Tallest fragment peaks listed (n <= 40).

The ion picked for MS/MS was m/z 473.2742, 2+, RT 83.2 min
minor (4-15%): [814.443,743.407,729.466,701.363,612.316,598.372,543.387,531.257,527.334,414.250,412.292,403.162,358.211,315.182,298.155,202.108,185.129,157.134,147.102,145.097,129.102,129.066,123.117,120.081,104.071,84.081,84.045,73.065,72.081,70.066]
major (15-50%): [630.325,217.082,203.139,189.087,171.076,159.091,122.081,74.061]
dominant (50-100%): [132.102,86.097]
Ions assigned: 132.102 y(1), 203.139 y(2), 543.387 y(5), 729.466 y(6), 217.082 b(2), 403.162 b(3), 531.257 b(4), 630.325 b(5), 743.407 b(6), 814.443 b(7), 185.129 y(2)-H2O, 612.316 b(5)-H2O, 74.061 a(1), 189.087 a(2), 315.182 internal WK, 412.292 internal KVIA, 414.250 internal WKV, 527.334 internal WKVI, 72.081 V immonium, 84.081 K-NH3 immonium, 86.097 L/I immonium, 159.091 W immonium
Candidates, best first:
  TDWKVIAI (99%)
Calculated monoisotopic mass: 944.5331 Da; Intensity explained: 75%; Bond coverage: 6 of 7; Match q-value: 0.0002; Source protein: Inorganic pyrophosphatase (PPA1, Q15181); Neutral mass: 944.534 Da

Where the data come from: Species of origin: Homo sapiens. The sample: strain: HMy2.C1R transfected with HLA-B*40:02; material: B lymphoblastoid cells; extract: HLA class I-bound peptides (W6/32 immunoaffinity, acid elution). Protease digestion: not performed. Which instrument and fragmentation? Q Exactive and HCD.